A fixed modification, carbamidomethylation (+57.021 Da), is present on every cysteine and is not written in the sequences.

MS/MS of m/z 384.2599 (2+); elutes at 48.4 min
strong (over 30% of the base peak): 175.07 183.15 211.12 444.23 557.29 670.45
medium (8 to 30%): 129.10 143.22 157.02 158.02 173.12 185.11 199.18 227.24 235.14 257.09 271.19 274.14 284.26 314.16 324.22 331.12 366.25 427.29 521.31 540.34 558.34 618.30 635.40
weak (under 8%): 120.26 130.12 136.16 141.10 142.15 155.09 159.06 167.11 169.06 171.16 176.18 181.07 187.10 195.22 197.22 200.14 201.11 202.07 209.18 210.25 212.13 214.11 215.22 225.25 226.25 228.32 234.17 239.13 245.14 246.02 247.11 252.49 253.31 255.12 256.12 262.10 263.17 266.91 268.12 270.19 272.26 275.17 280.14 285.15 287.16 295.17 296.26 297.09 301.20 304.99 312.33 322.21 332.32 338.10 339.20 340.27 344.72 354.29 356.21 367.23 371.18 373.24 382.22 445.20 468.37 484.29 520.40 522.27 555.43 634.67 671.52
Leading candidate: PLLIGVR
Confidence: high, 95%
Other candidates: PLLLGVR, very low, 5%
The sequence fits with Ile and with Leu.
PTMs: none; Theoretical neutral mass: 766.5065 Da; Error: -1.6 ppm; Bonds covered: 6 of 6; Measured neutral mass: 766.505 Da; Cleavage: one end was not made by the enzyme; Order taken from the database: none
Labelled peaks, taking the likeliest candidate: 157.02 -> y1-H2O+, 158.02 -> y1-NH3+, 175.07 -> y1+, 183.15 -> a2+, 211.12 -> b2+, 257.09 -> y2-NH3+, 274.14 -> y2+, 314.16 -> y3-NH3+, 324.22 -> b3+, 331.12 -> y3+, 444.23 -> y4+, 445.20 -> y4+ isotope, 540.34 -> y5-NH3+, 557.29 -> y5+, 558.34 -> y5+ isotope, 670.45 -> y6+, 671.52 -> y6+ isotope

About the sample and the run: organism=Homo sapiens. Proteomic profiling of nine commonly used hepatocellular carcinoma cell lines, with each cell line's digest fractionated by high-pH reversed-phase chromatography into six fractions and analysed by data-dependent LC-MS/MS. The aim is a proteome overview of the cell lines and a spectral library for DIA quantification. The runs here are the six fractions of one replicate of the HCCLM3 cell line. Experimental condition: run type: fraction series; strain: HCCLM3; material: cultured cells; health: hepatocellular carcinoma; medium: DMEM with 10% fetal bovine serum; extract: whole-cell lysate tryptic peptides, high-pH reversed-phase fractionated; fraction: 6. Protein cleavage by trypsin. The measurements used Q Exactive HF as the mass spectrometer and HCD for fragmentation. Fragment masses are of low resolution, good to about 0.5 m/z.